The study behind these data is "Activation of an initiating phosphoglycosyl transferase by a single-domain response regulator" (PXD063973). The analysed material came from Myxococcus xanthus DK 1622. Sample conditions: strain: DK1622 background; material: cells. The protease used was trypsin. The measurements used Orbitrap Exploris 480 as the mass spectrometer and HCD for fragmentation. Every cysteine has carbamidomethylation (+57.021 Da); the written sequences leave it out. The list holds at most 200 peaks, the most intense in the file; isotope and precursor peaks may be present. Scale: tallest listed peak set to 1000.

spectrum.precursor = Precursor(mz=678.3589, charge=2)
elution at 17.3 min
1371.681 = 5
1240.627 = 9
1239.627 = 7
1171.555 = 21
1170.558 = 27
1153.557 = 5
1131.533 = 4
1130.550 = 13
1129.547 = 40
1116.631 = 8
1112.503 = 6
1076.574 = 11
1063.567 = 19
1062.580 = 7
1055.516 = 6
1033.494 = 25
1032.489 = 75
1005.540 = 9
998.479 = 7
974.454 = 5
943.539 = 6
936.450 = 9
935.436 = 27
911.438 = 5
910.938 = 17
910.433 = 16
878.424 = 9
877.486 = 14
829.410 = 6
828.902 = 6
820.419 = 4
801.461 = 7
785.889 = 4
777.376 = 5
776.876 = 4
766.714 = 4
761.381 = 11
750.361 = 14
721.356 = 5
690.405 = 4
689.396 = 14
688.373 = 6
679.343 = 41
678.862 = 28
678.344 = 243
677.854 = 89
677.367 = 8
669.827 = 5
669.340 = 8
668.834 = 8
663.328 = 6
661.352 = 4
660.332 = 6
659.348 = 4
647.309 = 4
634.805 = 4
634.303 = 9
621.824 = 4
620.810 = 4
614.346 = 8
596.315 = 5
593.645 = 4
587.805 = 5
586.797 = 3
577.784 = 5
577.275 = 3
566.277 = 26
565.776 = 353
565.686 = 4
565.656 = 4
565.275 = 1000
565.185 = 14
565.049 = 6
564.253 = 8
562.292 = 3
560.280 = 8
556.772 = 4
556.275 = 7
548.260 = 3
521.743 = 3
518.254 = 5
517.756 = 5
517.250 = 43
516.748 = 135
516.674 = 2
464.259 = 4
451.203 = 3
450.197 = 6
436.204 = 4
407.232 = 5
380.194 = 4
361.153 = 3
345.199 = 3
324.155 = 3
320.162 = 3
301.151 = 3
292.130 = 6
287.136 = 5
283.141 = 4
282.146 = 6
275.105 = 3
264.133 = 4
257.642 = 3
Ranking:
  LLPPGGASVQCTR [90%]
Precursor error: +0.4 ppm | Matched intensity: 66% | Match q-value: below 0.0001 | Source protein: Zinc finger/thioredoxin putative domain-containing protein (MXAN_3468, Q1D6Q8) | Position in protein: 18-30 | Neutral mass: 1354.703 Da | Stretches of unproven order: G6-A7, Q10-R13
Peak labels: 283.141 int. PGGA, 380.194 int. PPGGA, 516.748 y10^2, 517.250 y10^2 iso1, 517.756 y10^2 iso2, 518.254 y10^2 iso3, 556.275 y11-18^2, 556.772 y11-18^2 iso1, 564.253 y4, 565.275 y11^2, 565.776 y11^2 iso1, 566.277 y11^2 iso2, 663.328 y5, 750.361 y6, 878.424 y8, 935.436 y9, 1032.489 y10, 1033.494 y10 iso1, 1129.547 y11, 1130.550 y11 iso1